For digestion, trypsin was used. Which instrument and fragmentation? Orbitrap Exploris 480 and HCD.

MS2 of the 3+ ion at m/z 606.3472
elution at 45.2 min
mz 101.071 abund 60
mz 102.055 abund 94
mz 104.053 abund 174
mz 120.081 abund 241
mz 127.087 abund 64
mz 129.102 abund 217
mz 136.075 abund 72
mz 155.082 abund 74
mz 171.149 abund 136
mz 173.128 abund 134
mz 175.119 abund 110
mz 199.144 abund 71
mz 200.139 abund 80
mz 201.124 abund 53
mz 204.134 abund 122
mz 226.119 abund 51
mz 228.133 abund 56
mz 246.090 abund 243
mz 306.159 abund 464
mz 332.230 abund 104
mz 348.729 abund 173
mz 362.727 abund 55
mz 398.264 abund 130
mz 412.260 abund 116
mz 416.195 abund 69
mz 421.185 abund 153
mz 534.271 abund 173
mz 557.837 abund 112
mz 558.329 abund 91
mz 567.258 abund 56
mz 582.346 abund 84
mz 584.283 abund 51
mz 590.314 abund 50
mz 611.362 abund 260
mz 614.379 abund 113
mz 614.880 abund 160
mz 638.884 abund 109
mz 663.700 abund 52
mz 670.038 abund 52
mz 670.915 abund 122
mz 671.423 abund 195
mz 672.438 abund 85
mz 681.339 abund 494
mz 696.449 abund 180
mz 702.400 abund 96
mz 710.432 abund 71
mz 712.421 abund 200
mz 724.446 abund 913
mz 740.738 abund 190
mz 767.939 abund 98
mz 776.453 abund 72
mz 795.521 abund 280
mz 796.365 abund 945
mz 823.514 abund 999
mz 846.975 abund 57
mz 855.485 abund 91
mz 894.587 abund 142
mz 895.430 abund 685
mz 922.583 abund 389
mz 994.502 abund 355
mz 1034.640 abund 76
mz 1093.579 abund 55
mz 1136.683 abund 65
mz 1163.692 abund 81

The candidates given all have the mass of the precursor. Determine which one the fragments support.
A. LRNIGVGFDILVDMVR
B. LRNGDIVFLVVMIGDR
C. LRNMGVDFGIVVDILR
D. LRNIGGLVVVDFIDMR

Answer D: LRNIGGLVVVDFIDMR. Count of matched b and y ions: 2 for A, 1 for B, 1 for C and 16 for D.

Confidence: 90%
Fragment ions: M immonium at 104.053, F immonium at 120.081, b2-NH3^2 at 127.087, internal VV-CO at 171.149, y1 at 175.119, internal VV at 199.144, internal NI-CO at 200.139, internal NI at 228.133, y2 at 306.159, b7^2 at 362.727, b8^2 at 412.260, y3 at 421.185, y4 at 534.271, b6 at 611.362, y5 at 681.339, a7 at 696.449, b7 at 724.446, a8 at 795.521, y6 at 796.365, b8 at 823.514, a9 at 894.587, y7 at 895.430, b9 at 922.583, y8 at 994.502, y9 at 1093.579, b11 at 1136.683
Further peaks fit a co-eluting peptide: MNIGPAEGTQFIESFKNLIKGK [z=4] - y2 at 204.134, b2 at 246.090, y3 at 332.230, b4 at 416.195, b6 at 584.283, y6 at 672.438, y9 at 1034.640